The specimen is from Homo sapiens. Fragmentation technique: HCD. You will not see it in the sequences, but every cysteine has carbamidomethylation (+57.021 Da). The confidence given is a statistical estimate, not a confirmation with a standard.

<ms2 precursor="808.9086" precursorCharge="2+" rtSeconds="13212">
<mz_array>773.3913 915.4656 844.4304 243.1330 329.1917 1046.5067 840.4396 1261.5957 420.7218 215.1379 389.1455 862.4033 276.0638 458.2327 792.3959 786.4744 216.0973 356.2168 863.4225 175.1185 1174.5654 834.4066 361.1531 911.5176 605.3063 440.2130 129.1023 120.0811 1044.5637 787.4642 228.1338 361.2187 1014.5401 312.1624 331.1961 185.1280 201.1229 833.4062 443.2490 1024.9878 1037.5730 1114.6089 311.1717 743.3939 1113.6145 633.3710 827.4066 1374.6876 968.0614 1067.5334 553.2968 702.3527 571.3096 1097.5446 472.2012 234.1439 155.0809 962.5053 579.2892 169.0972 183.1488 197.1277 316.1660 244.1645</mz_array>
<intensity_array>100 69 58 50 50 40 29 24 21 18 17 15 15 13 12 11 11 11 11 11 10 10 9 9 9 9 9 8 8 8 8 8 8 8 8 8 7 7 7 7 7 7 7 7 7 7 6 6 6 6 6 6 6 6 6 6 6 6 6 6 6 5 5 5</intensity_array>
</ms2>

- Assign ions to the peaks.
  {"imm(F)": 120.0811, "int PG": 155.0809, "int AP": 169.0972, "y1+": 175.1185, "int LS": 201.1229, "a2+": 215.1379, "int SQ": 216.0973, "b2+": 243.1330, "int AAPA": 311.1717, "y3-NH3+": 312.1624, "int PAF": 316.1660, "y3+": 329.1917, "b3+": 356.2168, "b4+": 443.2490, "y4+": 458.2327, "b5-H2O+": 553.2968, "b5+": 571.3096, "y5+": 605.3063, "b6+": 702.3527, "b7+": 773.3913, "b8-NH3+": 827.4066, "b8+": 844.4304, "y9+": 915.4656, "y10+": 1046.5067, "y11+": 1174.5654, "y12+": 1261.5957, "y13+": 1374.6876}

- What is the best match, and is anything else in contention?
  * LELSQMAAPAFEPGR: 0.99

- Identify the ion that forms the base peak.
  m/z 773.3913 is assigned as b7+, that is, the first 7 residues (LELSQMA), charge 1+.

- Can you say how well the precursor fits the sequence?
  Computed m/z 808.9087, giving -0.1 ppm error.

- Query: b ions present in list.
  b2, b3, b4, b5, b6, b7 and b8.

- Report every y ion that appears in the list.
  y1, y3, y4, y5, y9, y10, y11, y12 and y13.